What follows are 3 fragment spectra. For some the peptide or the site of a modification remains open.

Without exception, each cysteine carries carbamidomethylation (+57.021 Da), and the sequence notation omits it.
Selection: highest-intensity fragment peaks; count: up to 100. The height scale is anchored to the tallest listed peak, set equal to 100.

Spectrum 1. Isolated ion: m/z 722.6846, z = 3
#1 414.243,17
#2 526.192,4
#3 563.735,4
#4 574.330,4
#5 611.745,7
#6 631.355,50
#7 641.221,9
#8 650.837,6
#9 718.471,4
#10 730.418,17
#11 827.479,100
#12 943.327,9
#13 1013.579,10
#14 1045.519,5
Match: GMDVVDMGNPLSVPVGGATLGR with an aluminium ion in place of three protons (+23.958 Da); the site is not settled (prob. 0.40)
Annotation: [(414.24, "y9++"), (526.19, "b5"), (574.33, "y6"), (631.36, "y7"), (641.22, "b6"), (730.42, "y8"), (827.48, "y9"), (943.33, "b9"), (1013.58, "y11")]

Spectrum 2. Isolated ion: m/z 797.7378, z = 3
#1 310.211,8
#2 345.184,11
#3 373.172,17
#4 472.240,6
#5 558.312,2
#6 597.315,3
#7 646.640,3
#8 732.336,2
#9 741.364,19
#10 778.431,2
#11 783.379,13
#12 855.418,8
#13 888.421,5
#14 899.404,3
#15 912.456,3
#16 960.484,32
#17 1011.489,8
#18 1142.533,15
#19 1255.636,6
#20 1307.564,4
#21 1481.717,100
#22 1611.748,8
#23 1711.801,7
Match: DSGLVPIVEPEIMLDGEHGIDR (prob. 0.90)
Annotation: [(373.17, "b4"), (472.24, "b5"), (597.32, "y5"), (741.36, "y13++"), (783.38, "y7"), (855.42, "y15++"), (960.48, "y17++"), (1011.49, "y9"), (1142.53, "y10"), (1481.72, "y13")]

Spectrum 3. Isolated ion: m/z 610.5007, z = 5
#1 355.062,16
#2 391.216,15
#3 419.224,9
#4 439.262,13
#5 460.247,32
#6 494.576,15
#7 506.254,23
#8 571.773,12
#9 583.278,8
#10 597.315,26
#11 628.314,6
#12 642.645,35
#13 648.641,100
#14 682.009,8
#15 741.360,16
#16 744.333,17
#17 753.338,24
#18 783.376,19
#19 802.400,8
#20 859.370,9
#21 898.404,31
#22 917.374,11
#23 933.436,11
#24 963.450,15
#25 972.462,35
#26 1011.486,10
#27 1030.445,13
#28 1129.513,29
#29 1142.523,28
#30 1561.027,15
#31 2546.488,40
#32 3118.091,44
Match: YAAISQDSGLVPIVEPEIMLDGEHGIDR plus an aluminium ion in place of three protons (+23.958 Da), site not determined (prob. 0.40)
Annotation: [(419.22, "b4"), (460.25, "y4"), (494.58, "y13+++"), (506.25, "b5"), (571.77, "y10++"), (597.32, "y5"), (628.31, "y11++"), (741.36, "y13++"), (783.38, "y7"), (898.40, "y8"), (917.37, "b9"), (1011.49, "y9"), (1030.45, "b10"), (1129.51, "b11"), (1142.52, "y10")]

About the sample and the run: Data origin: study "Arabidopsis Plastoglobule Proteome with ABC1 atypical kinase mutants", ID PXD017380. Sample species: Arabidopsis thaliana. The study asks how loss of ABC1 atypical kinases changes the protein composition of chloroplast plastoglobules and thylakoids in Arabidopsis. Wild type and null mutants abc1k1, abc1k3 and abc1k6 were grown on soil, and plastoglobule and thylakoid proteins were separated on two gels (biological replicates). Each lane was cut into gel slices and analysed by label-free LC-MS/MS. The sample was digested using trypsin. Acquisition was done on Q Exactive.